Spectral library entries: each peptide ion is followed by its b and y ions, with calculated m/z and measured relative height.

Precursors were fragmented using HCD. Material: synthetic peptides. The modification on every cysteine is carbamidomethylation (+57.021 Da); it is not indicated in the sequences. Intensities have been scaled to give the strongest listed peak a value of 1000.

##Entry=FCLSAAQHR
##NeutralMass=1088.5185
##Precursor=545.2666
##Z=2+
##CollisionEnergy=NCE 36
moz = 175.119; h = 300; ann = y1+
moz = 291.659; h = 10; ann = y5++
moz = 308.106; h = 400; ann = b2+
moz = 312.178; h = 90; ann = y2+
moz = 335.175; h = 20; ann = y6++
moz = 421.190; h = 10; ann = b3+
moz = 440.236; h = 70; ann = y3+
moz = 471.732; h = 30; ann = y8++
moz = 511.274; h = 200; ann = y4+
moz = 582.311; h = 260; ann = y5+
moz = 669.343; h = 1000; ann = y6+
moz = 782.427; h = 880; ann = y7+
moz = 942.457; h = 130; ann = y8+

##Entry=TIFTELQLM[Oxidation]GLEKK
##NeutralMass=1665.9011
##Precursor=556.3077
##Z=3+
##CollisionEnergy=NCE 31
moz = 147.113; h = 60; ann = y1+
moz = 215.139; h = 300; ann = b2+
moz = 275.208; h = 80; ann = y2+
moz = 362.207; h = 20; ann = b3+
moz = 404.250; h = 40; ann = y3+
moz = 463.255; h = 20; ann = b4+
moz = 481.771; h = 20; ann = y8++
moz = 538.313; h = 90; ann = y9++
moz = 574.356; h = 70; ann = y5+
moz = 602.834; h = 110; ann = y10++
moz = 653.358; h = 230; ann = y11++
moz = 705.382; h = 10; ann = b6+
moz = 721.391; h = 90; ann = y6+
moz = 726.892; h = 1000; ann = y12++
moz = 783.434; h = 30; ann = y13++
moz = 834.475; h = 100; ann = y7+
moz = 946.524; h = 10; ann = b8+
moz = 962.534; h = 90; ann = y8+
moz = 1075.618; h = 60; ann = y9+
moz = 1204.661; h = 50; ann = y10+

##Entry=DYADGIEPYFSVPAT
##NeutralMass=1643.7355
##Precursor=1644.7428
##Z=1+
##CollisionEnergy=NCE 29
moz = 279.098; h = 110; ann = b2+
moz = 288.155; h = 310; ann = y3+
moz = 350.135; h = 140; ann = b3+
moz = 387.224; h = 70; ann = y4+
moz = 465.162; h = 150; ann = b4+
moz = 522.183; h = 360; ann = b5+
moz = 635.267; h = 660; ann = b6+
moz = 764.310; h = 1000; ann = b7+
moz = 861.362; h = 90; ann = b8+
moz = 881.440; h = 300; ann = y8+
moz = 1010.483; h = 70; ann = y9+
moz = 1024.426; h = 290; ann = b9+
moz = 1171.494; h = 390; ann = b10+
moz = 1258.526; h = 190; ann = b11+
moz = 1357.595; h = 210; ann = b12+

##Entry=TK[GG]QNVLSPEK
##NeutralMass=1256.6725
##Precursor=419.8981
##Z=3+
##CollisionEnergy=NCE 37
moz = 147.113; h = 350; ann = y1+
moz = 187.108; h = 20; ann = y3++
moz = 276.155; h = 200; ann = y2+
moz = 287.166; h = 30; ann = y5++
moz = 344.193; h = 160; ann = b2+
moz = 373.208; h = 1000; ann = y3+
moz = 460.240; h = 600; ann = y4+
moz = 472.251; h = 190; ann = b3+
moz = 573.324; h = 230; ann = y5+
moz = 586.294; h = 210; ann = b4+
moz = 672.393; h = 20; ann = y6+
moz = 685.363; h = 80; ann = b5+

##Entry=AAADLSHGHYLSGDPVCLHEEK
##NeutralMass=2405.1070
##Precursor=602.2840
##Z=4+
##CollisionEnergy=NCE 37
moz = 143.081; h = 1000; ann = b2+
moz = 147.113; h = 220; ann = y1+
moz = 214.119; h = 100; ann = b3+
moz = 271.632; h = 20; ann = y4++
moz = 276.155; h = 140; ann = y2+
moz = 329.146; h = 120; ann = b4+
moz = 395.185; h = 60; ann = y10+++
moz = 405.198; h = 180; ann = y3+
moz = 408.189; h = 110; ann = y6++
moz = 430.704; h = 150; ann = b9++
moz = 442.230; h = 20; ann = b5+
moz = 457.724; h = 40; ann = y7++
moz = 498.232; h = 140; ann = b15+++
moz = 506.250; h = 690; ann = y8++
moz = 512.236; h = 160; ann = b10++
moz = 542.257; h = 620; ann = y4+
moz = 563.763; h = 30; ann = y9++
moz = 568.778; h = 90; ann = b11++
moz = 592.274; h = 110; ann = y10++
moz = 612.294; h = 50; ann = b12++
moz = 635.790; h = 50; ann = y11++
moz = 640.805; h = 40; ann = b13++
moz = 655.341; h = 290; ann = y5+
moz = 698.318; h = 330; ann = b14++
moz = 723.342; h = 40; ann = b8+
moz = 796.379; h = 30; ann = b16++
moz = 815.372; h = 910; ann = y6+
moz = 860.401; h = 170; ann = b9+
moz = 914.440; h = 230; ann = y7+
moz = 939.434; h = 30; ann = y16++
moz = 1011.493; h = 550; ann = y8+
moz = 1023.464; h = 50; ann = b10+
moz = 1039.492; h = 20; ann = y18++
moz = 1126.520; h = 30; ann = y9+
moz = 1183.541; h = 130; ann = y10+
moz = 1270.573; h = 150; ann = y11+
moz = 1383.657; h = 30; ann = y12+
moz = 1395.629; h = 30; ann = b14+
moz = 1546.721; h = 20; ann = y13+

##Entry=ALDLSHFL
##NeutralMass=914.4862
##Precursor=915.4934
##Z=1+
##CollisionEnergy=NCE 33
moz = 185.128; h = 150; ann = b2+
moz = 279.170; h = 150; ann = y2+
moz = 300.155; h = 530; ann = b3+
moz = 413.239; h = 60; ann = b4+
moz = 416.229; h = 1000; ann = y3+
moz = 500.271; h = 140; ann = b5+
moz = 503.261; h = 410; ann = y4+
moz = 616.345; h = 160; ann = y5+
moz = 637.330; h = 580; ann = b6+
moz = 731.372; h = 100; ann = y6+
moz = 784.399; h = 580; ann = b7+

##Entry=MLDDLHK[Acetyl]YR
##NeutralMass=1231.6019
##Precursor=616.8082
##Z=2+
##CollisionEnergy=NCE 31
moz = 175.119; h = 140; ann = y1+
moz = 245.132; h = 200; ann = b2+
moz = 323.177; h = 200; ann = y4++
moz = 338.182; h = 190; ann = y2+
moz = 360.159; h = 110; ann = b3+
moz = 379.719; h = 130; ann = y5++
moz = 437.233; h = 170; ann = y6++
moz = 475.186; h = 190; ann = b4+
moz = 494.746; h = 450; ann = y7++
moz = 508.288; h = 410; ann = y3+
moz = 551.288; h = 440; ann = y8++
moz = 588.270; h = 20; ann = b5+
moz = 645.347; h = 690; ann = y4+
moz = 725.329; h = 70; ann = b6+
moz = 758.431; h = 360; ann = y5+
moz = 873.458; h = 300; ann = y6+
moz = 895.434; h = 60; ann = b7+
moz = 988.485; h = 1000; ann = y7+
moz = 1101.569; h = 210; ann = y8+

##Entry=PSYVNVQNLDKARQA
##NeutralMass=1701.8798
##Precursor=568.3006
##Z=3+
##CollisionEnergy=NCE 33
moz = 185.092; h = 990; ann = b2+
moz = 218.114; h = 60; ann = y2+
moz = 287.177; h = 140; ann = y5++
moz = 344.690; h = 80; ann = y6++
moz = 348.155; h = 540; ann = b3+
moz = 374.215; h = 300; ann = y3+
moz = 401.233; h = 90; ann = y7++
moz = 445.252; h = 570; ann = y4+
moz = 447.224; h = 250; ann = b4+
moz = 458.254; h = 140; ann = y8++
moz = 522.283; h = 240; ann = y9++
moz = 561.267; h = 480; ann = b5+
moz = 571.817; h = 380; ann = y10++
moz = 573.347; h = 730; ann = y5+
moz = 628.839; h = 970; ann = y11++
moz = 660.335; h = 200; ann = b6+
moz = 678.373; h = 790; ann = y12++
moz = 688.374; h = 760; ann = y6+
moz = 743.394; h = 20; ann = b13++
moz = 759.905; h = 680; ann = y13++
moz = 788.394; h = 70; ann = b7+
moz = 801.458; h = 280; ann = y7+
moz = 803.421; h = 1000; ann = y14++
moz = 902.437; h = 40; ann = b8+
moz = 915.501; h = 590; ann = y8+
moz = 1043.559; h = 450; ann = y9+
moz = 1142.628; h = 140; ann = y10+
moz = 1256.671; h = 200; ann = y11+
moz = 1355.739; h = 30; ann = y12+

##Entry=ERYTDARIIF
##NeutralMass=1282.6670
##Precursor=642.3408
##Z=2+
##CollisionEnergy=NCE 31
moz = 166.086; h = 50; ann = y1+
moz = 279.170; h = 60; ann = y2+
moz = 286.151; h = 80; ann = b2+
moz = 446.717; h = 210; ann = b7++
moz = 503.259; h = 160; ann = b8++
moz = 548.355; h = 20; ann = y4+
moz = 559.801; h = 340; ann = b9++
moz = 577.819; h = 540; ann = y9++
moz = 619.393; h = 1000; ann = y5+
moz = 665.289; h = 960; ann = b5+
moz = 734.420; h = 40; ann = y6+
moz = 736.326; h = 20; ann = b6+
moz = 835.467; h = 50; ann = y7+
moz = 998.531; h = 170; ann = y8+

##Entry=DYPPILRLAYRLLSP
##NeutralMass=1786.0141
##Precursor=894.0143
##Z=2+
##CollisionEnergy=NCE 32
moz = 116.071; h = 40; ann = y1+
moz = 203.103; h = 50; ann = y2+
moz = 279.098; h = 20; ann = b2+
moz = 376.150; h = 10; ann = b3+
moz = 679.883; h = 30; ann = b11++
moz = 706.443; h = 20; ann = y12++
moz = 754.969; h = 120; ann = y13++
moz = 792.967; h = 20; ann = b13++
moz = 819.472; h = 10; ann = y7+
moz = 836.501; h = 1000; ann = y14++
moz = 932.556; h = 20; ann = y8+

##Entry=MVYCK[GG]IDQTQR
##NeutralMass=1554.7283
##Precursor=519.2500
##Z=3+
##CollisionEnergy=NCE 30
moz = 175.119; h = 120; ann = y1+
moz = 231.116; h = 380; ann = b2+
moz = 303.178; h = 110; ann = y2+
moz = 324.159; h = 10; ann = y5++
moz = 380.701; h = 20; ann = y6++
moz = 394.180; h = 40; ann = b3+
moz = 404.225; h = 290; ann = y3+
moz = 501.770; h = 150; ann = y7++
moz = 532.284; h = 400; ann = y4+
moz = 554.210; h = 20; ann = b4+
moz = 581.785; h = 450; ann = y8++
moz = 647.311; h = 1000; ann = y5+
moz = 663.317; h = 720; ann = y9++
moz = 712.851; h = 150; ann = y10++
moz = 760.395; h = 560; ann = y6+
moz = 796.348; h = 50; ann = b5+
moz = 909.432; h = 10; ann = b6+
moz = 1002.533; h = 300; ann = y7+
moz = 1024.459; h = 10; ann = b7+
moz = 1162.563; h = 50; ann = y8+

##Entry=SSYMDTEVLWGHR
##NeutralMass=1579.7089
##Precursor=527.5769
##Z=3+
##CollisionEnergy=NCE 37
moz = 175.071; h = 180; ann = b2+
moz = 175.119; h = 560; ann = y1+
moz = 312.178; h = 130; ann = y2+
moz = 334.685; h = 60; ann = y5++
moz = 338.135; h = 70; ann = b3+
moz = 369.199; h = 640; ann = y3+
moz = 555.279; h = 1000; ann = y4+
moz = 668.363; h = 760; ann = y5+
moz = 747.346; h = 40; ann = y12++
moz = 767.431; h = 410; ann = y6+
moz = 896.474; h = 270; ann = y7+
moz = 997.521; h = 220; ann = y8+
moz = 1112.548; h = 290; ann = y9+

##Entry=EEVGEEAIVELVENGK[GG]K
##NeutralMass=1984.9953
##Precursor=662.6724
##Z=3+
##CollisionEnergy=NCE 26
moz = 147.113; h = 50; ann = y1+
moz = 259.092; h = 230; ann = b2+
moz = 345.182; h = 10; ann = y5++
moz = 358.161; h = 30; ann = b3+
moz = 389.251; h = 20; ann = y2+
moz = 394.717; h = 10; ann = y6++
moz = 415.182; h = 30; ann = b4+
moz = 446.272; h = 70; ann = y3+
moz = 451.259; h = 30; ann = y7++
moz = 515.780; h = 40; ann = y8++
moz = 560.315; h = 130; ann = y4+
moz = 565.314; h = 50; ann = y9++
moz = 621.856; h = 50; ann = y10++
moz = 657.375; h = 150; ann = y11++
moz = 689.358; h = 320; ann = y5+
moz = 721.896; h = 320; ann = y12++
moz = 744.305; h = 40; ann = b7+
moz = 786.417; h = 180; ann = y13++
moz = 788.426; h = 270; ann = y6+
moz = 814.928; h = 1000; ann = y14++
moz = 857.389; h = 70; ann = b8+
moz = 864.462; h = 380; ann = y15++
moz = 901.510; h = 140; ann = y7+
moz = 928.984; h = 20; ann = y16++
moz = 956.457; h = 30; ann = b9+
moz = 1030.553; h = 180; ann = y8+
moz = 1085.500; h = 60; ann = b10+
moz = 1129.621; h = 160; ann = y9+
moz = 1242.705; h = 40; ann = y10+